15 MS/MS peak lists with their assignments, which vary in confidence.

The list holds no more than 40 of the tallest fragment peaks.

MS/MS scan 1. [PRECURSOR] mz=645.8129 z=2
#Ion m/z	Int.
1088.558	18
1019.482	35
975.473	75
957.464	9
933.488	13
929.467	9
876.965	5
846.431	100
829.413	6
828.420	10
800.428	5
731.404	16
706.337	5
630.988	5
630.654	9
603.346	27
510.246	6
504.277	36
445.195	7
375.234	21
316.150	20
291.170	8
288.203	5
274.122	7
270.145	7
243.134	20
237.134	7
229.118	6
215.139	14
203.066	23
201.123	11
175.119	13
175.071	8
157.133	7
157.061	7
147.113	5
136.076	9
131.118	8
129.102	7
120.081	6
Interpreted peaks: 175.071 (a2+), 175.119 (y1+), 201.123 (int SL), 203.066 (b2+), 215.139 (int LE-CO), 229.118 (int DL), 243.134 (int LE), 288.203 (y2+), 316.150 (b3+), 375.234 (y3+), 445.195 (b4+), 504.277 (y4+), 603.346 (y5+), 731.404 (y6+), 828.420 (y7-H2O+), 846.431 (y7+), 957.464 (y8-H2O+), 975.473 (y8+), 1088.558 (y9+)
Rank 1: SDLES(+27.99)QVESLR
Estimated confidence: high, 90%
Lower-ranked matches: none in contention
Elemental formula: C52H87N15O23; Order not fixed by the main ion series: S1-D2

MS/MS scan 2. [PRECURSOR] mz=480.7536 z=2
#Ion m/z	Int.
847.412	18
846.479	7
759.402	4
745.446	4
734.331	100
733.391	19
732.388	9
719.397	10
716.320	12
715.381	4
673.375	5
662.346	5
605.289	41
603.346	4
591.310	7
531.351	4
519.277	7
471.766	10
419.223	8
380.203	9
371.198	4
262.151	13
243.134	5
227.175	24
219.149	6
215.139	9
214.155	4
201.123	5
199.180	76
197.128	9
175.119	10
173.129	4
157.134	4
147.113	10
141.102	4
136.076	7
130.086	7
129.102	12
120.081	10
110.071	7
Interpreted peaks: 175.119 (y1+), 199.180 (a2+), 215.139 (int LE-CO), 227.175 (b2+), 243.134 (int LE), 419.223 (y3+), 605.289 (y5+), 716.320 (y6-H2O+), 734.331 (y6+), 847.412 (y7+)
Rank 1: LLEGEE(+14.02)TR
Estimated confidence: moderate, 80%
Lower-ranked matches: LLEGE(+14.02)ETR - very low, 5%; something unlisted - very low, 15%
Positional isomers that this scan does not fully resolve.

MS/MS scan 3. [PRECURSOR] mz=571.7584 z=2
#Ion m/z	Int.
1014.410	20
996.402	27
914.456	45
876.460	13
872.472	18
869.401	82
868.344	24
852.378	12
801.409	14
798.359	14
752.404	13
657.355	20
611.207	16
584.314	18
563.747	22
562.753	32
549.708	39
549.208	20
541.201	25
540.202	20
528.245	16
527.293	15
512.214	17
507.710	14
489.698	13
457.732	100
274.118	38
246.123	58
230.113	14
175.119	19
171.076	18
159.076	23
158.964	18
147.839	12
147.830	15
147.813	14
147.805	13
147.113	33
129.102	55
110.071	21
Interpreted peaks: 129.102 (y1-H2O+), 147.113 (y1+), 246.123 (a2+), 274.118 (b2+), 489.698 (b8-H2O++), 528.245 (y8++), 562.753 (parent-H2O++), 611.207 (b5+), 798.359 (y6+), 852.378 (y7-NH3+), 868.344 (b7+), 869.401 (y7+), 996.402 (b8+)
Rank 1: SWAEDEKQK and a sodium ion in place of a proton (+21.982 Da), position not fixed by the fragments
Estimated confidence: high, 90%
Lower-ranked matches: none in contention

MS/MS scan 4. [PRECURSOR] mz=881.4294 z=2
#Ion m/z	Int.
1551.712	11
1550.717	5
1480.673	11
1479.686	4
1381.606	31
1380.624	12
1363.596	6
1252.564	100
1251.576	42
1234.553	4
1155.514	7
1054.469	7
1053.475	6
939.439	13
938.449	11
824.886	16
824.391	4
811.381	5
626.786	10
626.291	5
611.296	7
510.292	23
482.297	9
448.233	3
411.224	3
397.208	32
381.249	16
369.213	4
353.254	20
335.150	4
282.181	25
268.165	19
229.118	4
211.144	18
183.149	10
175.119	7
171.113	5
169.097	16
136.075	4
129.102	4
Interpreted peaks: 136.075 (Y immonium), 169.097 (int PA), 171.113 (int AV), 175.119 (y1+), 183.149 (a2+), 211.144 (b2+), 229.118 (int VE), 268.165 (int PAV), 282.181 (b3+), 335.150 (y2+), 353.254 (a4+), 381.249 (b4+), 397.208 (int PAVE), 448.233 (y3+), 482.297 (a5+), 510.292 (b5+), 611.296 (y4+), 626.786 (y10++), 811.381 (y6+), 824.886 (y14++), 939.439 (y7+), 1054.469 (y8+), 1155.514 (y9+), 1234.553 (y10-H2O+), 1252.564 (y10+), 1363.596 (y11-H2O+), 1381.606 (y11+), 1480.673 (y12+), 1551.712 (y13+)
Rank 1: LPAVEPTDQAQ(+0.98)YLC(+57.02)R
Estimated confidence: high, 95%
Lower-ranked matches: none in contention
Elemental formula: C76H120N20O26S; Order not fixed by the main ion series: A10-Q11

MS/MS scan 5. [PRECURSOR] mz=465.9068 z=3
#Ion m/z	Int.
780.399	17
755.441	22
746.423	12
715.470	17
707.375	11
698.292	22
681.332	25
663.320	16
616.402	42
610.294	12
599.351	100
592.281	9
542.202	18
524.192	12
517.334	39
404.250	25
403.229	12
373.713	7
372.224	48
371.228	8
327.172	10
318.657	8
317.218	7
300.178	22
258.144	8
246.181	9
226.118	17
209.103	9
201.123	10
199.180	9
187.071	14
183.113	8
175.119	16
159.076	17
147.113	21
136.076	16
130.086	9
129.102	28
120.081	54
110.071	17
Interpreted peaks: 110.071 (H immonium), 129.102 (y1-H2O+), 130.086 (y1-NH3+), 147.113 (y1+), 209.103 (b2+), 258.144 (y2-NH3+), 300.178 (y5++), 372.224 (y3+), 524.192 (b5-H2O+), 542.202 (b5+), 599.351 (y5+), 698.292 (b7+), 755.441 (y7+)
Rank 1: AHS(+27.99)SMVGVNLPQK
Estimated confidence: low, 45%
Lower-ranked matches: AHSS(+27.99)MVGVNLPQK - low, 40%; something unlisted - very low, 15%
Positional isomers that this scan does not fully resolve.

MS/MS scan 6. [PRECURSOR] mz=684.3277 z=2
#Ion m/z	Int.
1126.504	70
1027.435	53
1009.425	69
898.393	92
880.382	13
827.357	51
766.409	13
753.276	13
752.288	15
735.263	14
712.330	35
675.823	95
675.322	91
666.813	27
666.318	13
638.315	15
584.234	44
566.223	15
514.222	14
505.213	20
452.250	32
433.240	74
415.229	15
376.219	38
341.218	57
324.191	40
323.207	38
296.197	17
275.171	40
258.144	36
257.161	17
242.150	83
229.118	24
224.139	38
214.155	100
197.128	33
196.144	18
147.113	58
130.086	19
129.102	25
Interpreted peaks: 129.102 (y1-H2O+), 130.086 (y1-NH3+), 147.113 (y1+), 214.155 (a2+), 224.139 (b2-H2O+), 229.118 (int VE), 242.150 (b2+), 257.161 (y2-H2O+), 258.144 (y2-NH3+), 275.171 (y2+), 323.207 (b3-H2O+), 324.191 (b3-NH3+), 341.218 (b3+), 376.219 (y3+), 415.229 (y4-H2O+), 433.240 (y4+), 452.250 (b4-H2O+), 505.213 (y9-H2O++), 514.222 (y9++), 566.223 (y5-H2O+), 584.234 (y5+), 638.315 (b6-H2O+), 675.322 (parent-H2O++), 675.823 (parent-H2O++ M+1), 712.330 (y6+), 766.409 (b7-H2O+), 827.357 (y7+), 880.382 (y8-H2O+), 898.393 (y8+), 1009.425 (y9-H2O+), 1027.435 (y9+), 1126.504 (y10+)
Rank 1: QLVEADKC(+47.98)GTQK
Estimated confidence: high, 90%
Lower-ranked matches: none in contention
Elemental formula: C54H94N16O23S; Order not fixed by the main ion series: Q1-L2

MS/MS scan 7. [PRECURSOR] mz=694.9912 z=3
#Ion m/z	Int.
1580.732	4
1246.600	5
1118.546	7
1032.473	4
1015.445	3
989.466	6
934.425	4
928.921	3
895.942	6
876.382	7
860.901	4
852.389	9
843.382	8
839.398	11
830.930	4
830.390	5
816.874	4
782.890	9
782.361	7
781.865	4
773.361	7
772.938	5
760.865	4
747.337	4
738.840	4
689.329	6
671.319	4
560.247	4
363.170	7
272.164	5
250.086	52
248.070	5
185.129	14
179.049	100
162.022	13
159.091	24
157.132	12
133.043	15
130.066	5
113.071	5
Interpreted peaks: 133.043 (C(cam) immonium), 157.132 (a2+), 179.049 (y1+), 185.129 (b2+), 248.070 (int SC(+57.02)), 250.086 (y2+), 272.164 (b3+), 363.170 (y3+), 671.319 (b7-H2O+), 689.329 (b7+), 738.840 (b13++), 782.361 (b14++), 1118.546 (b10+)
Rank 1: LASC(+57.02)GSLLC(+57.02)RPTC(+57.02)SRLAC(+57.02) as its M+1 isotope
Estimated confidence: high, 90%
Lower-ranked matches: none in contention
Elemental formula: C82H144N28O27S4; Order not fixed by the main ion series: L1-A2, C4-L7, L8-R10, P11-C13

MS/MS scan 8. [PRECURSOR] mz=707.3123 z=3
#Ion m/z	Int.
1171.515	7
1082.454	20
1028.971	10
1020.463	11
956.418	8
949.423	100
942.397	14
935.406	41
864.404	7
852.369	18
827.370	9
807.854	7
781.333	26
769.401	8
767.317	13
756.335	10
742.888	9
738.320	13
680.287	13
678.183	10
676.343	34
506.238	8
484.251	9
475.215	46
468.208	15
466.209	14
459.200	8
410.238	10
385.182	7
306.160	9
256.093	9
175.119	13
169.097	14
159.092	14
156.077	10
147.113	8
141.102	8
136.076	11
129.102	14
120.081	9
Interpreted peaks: 141.102 (int PA-CO), 169.097 (int PA), 175.119 (y1+), 306.160 (y2+), 410.238 (b5+), 466.209 (y8-H2O++), 475.215 (y8++), 506.238 (y4+), 680.287 (y5+), 738.320 (b8-H2O+), 756.335 (b8+), 781.333 (y6+), 827.370 (b9+), 852.369 (y7+), 942.397 (b10+), 949.423 (y8+), 1020.463 (y9+), 1082.454 (b12-H2O+), 1171.515 (b13+)
Rank 1: ALGPAGC(+57.02)EADASAPATC(+71.04)AEMR
Estimated confidence: moderate, 75%
Lower-ranked matches: something unlisted - very low, 25%

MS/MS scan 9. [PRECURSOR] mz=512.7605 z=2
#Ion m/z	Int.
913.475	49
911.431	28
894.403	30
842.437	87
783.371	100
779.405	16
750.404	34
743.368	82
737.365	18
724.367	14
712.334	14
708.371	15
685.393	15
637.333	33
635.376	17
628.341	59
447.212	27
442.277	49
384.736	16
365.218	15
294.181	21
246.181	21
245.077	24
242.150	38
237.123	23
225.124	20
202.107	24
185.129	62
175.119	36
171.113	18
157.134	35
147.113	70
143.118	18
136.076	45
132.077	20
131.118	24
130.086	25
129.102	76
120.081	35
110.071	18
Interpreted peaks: 120.081 (F immonium), 129.102 (y1-H2O+), 130.086 (y1-NH3+), 147.113 (y1+), 225.124 (b2-NH3+), 242.150 (b2+), 294.181 (y2+), 365.218 (y3+), 447.212 (y8-H2O++), 712.334 (y6+), 783.371 (y7+), 894.403 (y8-NH3+), 911.431 (y8+)
Rank 1: IQAS(+27.99)TMAFK
Estimated confidence: low, 60%
Lower-ranked matches: IQAST(+27.99)MAFK - very low, 30%
Positional isomers that this scan does not fully resolve.

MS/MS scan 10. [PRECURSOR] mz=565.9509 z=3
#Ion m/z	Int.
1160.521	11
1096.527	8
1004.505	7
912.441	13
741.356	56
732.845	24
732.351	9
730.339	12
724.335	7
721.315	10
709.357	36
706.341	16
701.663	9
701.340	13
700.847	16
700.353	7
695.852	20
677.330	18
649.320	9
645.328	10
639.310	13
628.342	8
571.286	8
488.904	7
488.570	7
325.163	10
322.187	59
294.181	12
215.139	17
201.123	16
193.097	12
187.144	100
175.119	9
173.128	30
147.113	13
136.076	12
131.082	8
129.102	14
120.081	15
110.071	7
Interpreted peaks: 120.081 (F immonium), 175.119 (y1+), 187.144 (a2+), 215.139 (b2+), 322.187 (y2+), 645.328 (y10-CH4SO++), 677.330 (y10++), 709.357 (y11-CH4SO++), 732.351 (y11-H2O++), 732.845 (y11-NH3++), 741.356 (y11++)
Rank 1: TIQEM(+15.99)QQK(+14.02)LEDFR
Estimated confidence: very low, 20%
Lower-ranked matches: TIQEM(+15.99)QQKLE(+14.02)DFR - very low, 5%; TIQE(+14.02)M(+15.99)QQKLEDFR - very low, 5%; TIQEM(+15.99)QQKLED(+14.02)FR - very low, 5%; something unlisted - moderate, 65%
Positional isomers that this scan does not fully resolve.

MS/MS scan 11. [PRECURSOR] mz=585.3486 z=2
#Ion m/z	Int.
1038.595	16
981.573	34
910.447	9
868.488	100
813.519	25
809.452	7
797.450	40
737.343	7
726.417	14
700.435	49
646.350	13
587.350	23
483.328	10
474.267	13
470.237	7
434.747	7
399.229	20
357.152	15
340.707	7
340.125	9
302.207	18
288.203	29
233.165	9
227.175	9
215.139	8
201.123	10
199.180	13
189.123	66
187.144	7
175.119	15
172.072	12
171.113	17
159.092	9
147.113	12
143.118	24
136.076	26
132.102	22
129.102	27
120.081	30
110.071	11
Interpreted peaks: 132.102 (y1+), 171.113 (y2-H2O+), 189.123 (y2+), 302.207 (y3+), 399.229 (b8++), 434.747 (b9++), 483.328 (b5+), 726.417 (b7+), 797.450 (b8+), 868.488 (b9+), 981.573 (b10+), 1038.595 (b11+)
Rank 1: KLVAAS(+27.99)QAALGL
Estimated confidence: high, 85%
Lower-ranked matches: something unlisted - very low, 15%
Elemental formula: C52H92N14O16; Order not fixed by the main ion series: K1-A5, S6-Q7

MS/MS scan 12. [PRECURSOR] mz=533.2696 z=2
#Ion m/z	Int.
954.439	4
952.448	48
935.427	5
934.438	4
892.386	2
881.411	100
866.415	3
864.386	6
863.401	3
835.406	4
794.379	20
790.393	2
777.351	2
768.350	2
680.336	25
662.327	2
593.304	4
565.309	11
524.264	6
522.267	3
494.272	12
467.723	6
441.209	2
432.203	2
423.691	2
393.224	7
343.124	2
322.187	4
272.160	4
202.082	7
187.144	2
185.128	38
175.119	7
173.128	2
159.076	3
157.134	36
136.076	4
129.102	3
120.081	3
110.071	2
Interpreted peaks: 120.081 (F immonium), 157.134 (a2+), 159.076 (int AS), 175.119 (y1+), 185.128 (b2+), 202.082 (int SN), 272.160 (b3+), 322.187 (y2+), 393.224 (y3+), 432.203 (y8-H2O++), 441.209 (y8++), 467.723 (y9-H2O++), 494.272 (y4+), 524.264 (parent-H2O++), 565.309 (y5+), 662.327 (y6-H2O+), 680.336 (y6+), 777.351 (y7-NH3+), 794.379 (y7+), 863.401 (y8-H2O+), 864.386 (y8-NH3+), 881.411 (y8+), 934.438 (y9-H2O+), 935.427 (y9-NH3+), 952.448 (y9+)
Rank 1: IASNS(+27.99)ATAFR
Estimated confidence: moderate, 70%
Lower-ranked matches: IASNSAT(+27.99)AFR - very low, 15%
Positional isomers that this scan does not fully resolve.

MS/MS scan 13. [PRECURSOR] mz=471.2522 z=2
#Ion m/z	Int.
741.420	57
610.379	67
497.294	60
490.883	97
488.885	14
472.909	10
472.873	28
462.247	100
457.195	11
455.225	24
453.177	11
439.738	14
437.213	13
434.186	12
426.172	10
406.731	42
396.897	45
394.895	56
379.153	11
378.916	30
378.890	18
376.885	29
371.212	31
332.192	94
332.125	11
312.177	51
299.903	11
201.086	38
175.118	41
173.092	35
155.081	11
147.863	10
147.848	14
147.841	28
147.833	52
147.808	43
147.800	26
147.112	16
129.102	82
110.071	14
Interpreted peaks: 110.071 (H immonium), 173.092 (a2+), 175.118 (y1+), 201.086 (b2+), 312.177 (y2+), 332.125 (b3+), 371.212 (y5++), 406.731 (y6++), 462.247 (parent-H2O++), 497.294 (y3+), 610.379 (y4+), 741.420 (y5+)
Rank 1: EAMLK(+57.02)HR
Estimated confidence: moderate, 75%
Lower-ranked matches: something unlisted - very low, 25%

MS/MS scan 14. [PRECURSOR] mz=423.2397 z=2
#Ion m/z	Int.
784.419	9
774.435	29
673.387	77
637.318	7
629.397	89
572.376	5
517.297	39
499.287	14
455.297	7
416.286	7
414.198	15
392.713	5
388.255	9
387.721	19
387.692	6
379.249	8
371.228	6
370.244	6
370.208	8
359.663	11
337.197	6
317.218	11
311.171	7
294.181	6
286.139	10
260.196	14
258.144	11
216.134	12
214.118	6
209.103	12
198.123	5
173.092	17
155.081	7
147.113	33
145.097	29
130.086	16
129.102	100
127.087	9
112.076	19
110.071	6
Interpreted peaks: 129.102 (y1-H2O+), 130.086 (y1-NH3+), 145.097 (a2+), 147.113 (y1+), 155.081 (b2-H2O+), 173.092 (b2+), 258.144 (int TK(+27.99)), 260.196 (y2+), 286.139 (int K(+27.99)E), 311.171 (b3-H2O+), 337.197 (y5++), 370.244 (y3-H2O+), 371.228 (y3-NH3+), 387.721 (y6++), 388.255 (y3+), 414.198 (int K(+27.99)EQ), 499.287 (y4-H2O+), 517.297 (y4+), 673.387 (y5+), 774.435 (y6+)
Rank 1: ATK(+27.99)EQLK
Estimated confidence: high, 90%
Lower-ranked matches: none in contention
Elemental formula: C36H64N10O13; Order not fixed by the main ion series: none

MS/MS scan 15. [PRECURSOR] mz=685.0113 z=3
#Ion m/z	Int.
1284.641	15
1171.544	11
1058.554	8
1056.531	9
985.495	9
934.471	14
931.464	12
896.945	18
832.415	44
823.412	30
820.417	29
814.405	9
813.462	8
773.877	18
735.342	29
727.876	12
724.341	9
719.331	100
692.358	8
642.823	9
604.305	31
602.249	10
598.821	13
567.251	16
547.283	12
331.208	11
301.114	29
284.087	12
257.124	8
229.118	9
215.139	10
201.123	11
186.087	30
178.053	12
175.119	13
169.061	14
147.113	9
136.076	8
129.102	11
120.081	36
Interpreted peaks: 129.102 (y1-H2O+), 147.113 (y1+), 169.061 (b2-NH3+), 186.087 (b2+), 257.124 (int GQA), 284.087 (b3-NH3+), 301.114 (b3+), 642.823 (y12++), 692.358 (y13++), 727.876 (y14++), 820.417 (y16++), 934.471 (y18++), 985.495 (y9+), 1056.531 (y10+), 1284.641 (y12+)
Rank 1: GQDLGQAVLDAGHSVS(+27.99)TLEK
Estimated confidence: very low, 35%
Lower-ranked matches: GQDLGQAVLDAGHS(+27.99)VSTLEK - very low, 35%; GQDLGQAVLDAGHSVST(+27.99)LEK - very low, 20%; something unlisted - very low, 10%
Positional isomers that this scan does not fully resolve.

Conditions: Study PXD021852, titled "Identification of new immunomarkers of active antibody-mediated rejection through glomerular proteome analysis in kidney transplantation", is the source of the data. The sample was obtained from Homo sapiens. Digestion enzyme: trypsin. These spectra were measured on Orbitrap Fusion Lumos.